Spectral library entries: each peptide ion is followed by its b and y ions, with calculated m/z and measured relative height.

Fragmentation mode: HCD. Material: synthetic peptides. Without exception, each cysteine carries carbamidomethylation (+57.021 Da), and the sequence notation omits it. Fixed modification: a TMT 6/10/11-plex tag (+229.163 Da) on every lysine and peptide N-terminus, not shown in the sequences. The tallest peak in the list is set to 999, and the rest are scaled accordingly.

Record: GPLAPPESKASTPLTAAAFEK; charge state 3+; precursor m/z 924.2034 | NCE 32
287.192	285	b1+
376.276	285	y1+
497.328	285	b3+
568.366	999	b4+
652.387	143	y3+
668.405	143	b9++
703.924	143	b10++
723.424	143	y4+
747.440	285	b11++
794.461	143	y5+
797.964	571	b12++
940.548	143	y14++
1102.122	714	y17++
1176.683	285	y9+

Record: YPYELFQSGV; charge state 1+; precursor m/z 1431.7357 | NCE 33
393.234	999	b1+
490.286	100	b2+
653.350	190	b3+
782.392	929	b4+
895.476	569	b5+
1039.510	100	y9+
1042.545	330	b6+
1170.603	240	b7+
1257.635	100	b8+
1314.657	50	b9+

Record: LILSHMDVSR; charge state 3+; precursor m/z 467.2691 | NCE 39
175.119	350	y1+
262.151	110	y2+
343.254	869	b1+
361.219	799	y3+
372.677	270	y6++
397.260	90	b5++
416.193	50	y7++
456.338	999	b2+
462.781	10	b6++
472.735	20	y8++
476.246	589	y4+
520.294	130	b7++
569.422	599	b3+
607.287	739	y5+
656.454	549	b4+
744.346	100	y6+
793.513	10	b5+
831.378	90	y7+
944.462	30	y8+
1057.546	10	y9+

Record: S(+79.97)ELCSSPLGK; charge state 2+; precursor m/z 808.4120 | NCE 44
376.276	599	y1+
397.169	260	b1+
433.297	999	y2+
526.211	100	b2+
546.381	210	y3+
610.331	50	y9++
639.295	50	b3+
643.434	879	y4+
730.466	230	y5+
817.498	120	y6+
977.529	80	y7+
1090.613	40	y8+

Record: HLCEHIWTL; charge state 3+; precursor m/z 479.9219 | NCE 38
132.102	170	y1+
184.118	30	b1++
233.150	140	y2+
320.676	60	b3++
367.229	250	b1+
385.197	120	b4++
453.726	999	b5++
480.313	180	b2+
510.268	90	b6++
640.344	130	b3+
653.832	20	b8++
769.386	490	b4+
906.445	120	b5+

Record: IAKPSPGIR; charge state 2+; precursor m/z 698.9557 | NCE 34
175.119	999	y1+
343.254	669	b1+
414.291	210	b2+
442.277	310	y4+
478.321	170	b5++
527.832	290	y8++
555.358	200	b7++
611.900	390	b8++
626.362	879	y6+
771.549	649	b3+
983.620	220	y7+
1054.657	709	y8+
1109.708	170	b7+
1222.792	340	b8+

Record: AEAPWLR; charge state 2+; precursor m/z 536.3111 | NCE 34
175.119	999	y1+
288.203	50	y2+
301.207	150	b1+
430.250	360	b2+
474.282	10	y3+
501.287	759	b3+
571.335	150	y4+
598.340	140	b4+
642.372	320	y5+
771.415	120	y6+
784.419	609	b5+
897.503	220	b6+

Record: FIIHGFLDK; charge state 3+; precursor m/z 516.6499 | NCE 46
370.736	110	b4++
376.276	380	y1+
377.239	829	b1+
399.247	60	b5++
490.323	999	b2+
603.407	659	b3+
751.455	40	y4+
808.477	70	y5+